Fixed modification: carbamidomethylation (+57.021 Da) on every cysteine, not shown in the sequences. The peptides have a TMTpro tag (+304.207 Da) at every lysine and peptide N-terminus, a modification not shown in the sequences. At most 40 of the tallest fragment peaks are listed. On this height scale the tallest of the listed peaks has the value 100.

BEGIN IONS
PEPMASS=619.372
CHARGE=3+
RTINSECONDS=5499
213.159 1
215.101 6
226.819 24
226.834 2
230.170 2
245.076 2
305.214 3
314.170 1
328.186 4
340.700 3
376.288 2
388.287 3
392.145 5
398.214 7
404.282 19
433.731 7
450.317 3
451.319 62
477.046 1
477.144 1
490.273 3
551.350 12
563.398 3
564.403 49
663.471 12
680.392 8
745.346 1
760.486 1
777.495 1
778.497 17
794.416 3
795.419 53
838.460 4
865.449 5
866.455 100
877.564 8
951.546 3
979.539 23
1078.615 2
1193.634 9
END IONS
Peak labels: y1+ (451.32), y2+ (564.40), y3+ (663.47), y4+ (778.50), y5+ (877.56), b1+ (404.28), b2+ (551.35), b3+ (680.39), b4+ (795.42), b5+ (866.46), b6+ (979.54), b7+ (1078.62), b8+ (1193.63), y4-H2O+ (760.49), a1+ (376.29), a5+ (838.46), a6+ (951.55), internal-IV (213.16), internal-VD (215.10), internal-ED (245.08), internal-VDV (314.17), internal-IVD (328.19), internal-FED (392.15), cleaved tag (305.21)
Proposed sequence: VFEDAIVDVLK
Confidence in the match: high, 99%
Mods: only the fixed ones
Monoisotopic mass: 1855.0952 Da
Share of listed intensity explained: 85%
Bond coverage: 10 of 10
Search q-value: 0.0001
Organism: Bdellovibrio bacteriovorus
Observed mass: 1855.094 Da
Residues whose order the peaks leave open: none

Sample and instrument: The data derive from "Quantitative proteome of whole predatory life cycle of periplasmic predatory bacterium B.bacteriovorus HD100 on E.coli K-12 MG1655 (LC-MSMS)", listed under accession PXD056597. Species of origin: Bdellovibrio bacteriovorus HD100. Experimental condition: strain: HD100 and K-12 MG1655; material: cell pellet; genotype: wild type; medium: Ca/HEPES buffer. Enzyme used for proteolysis: trypsin. These spectra were measured on Orbitrap Fusion Lumos.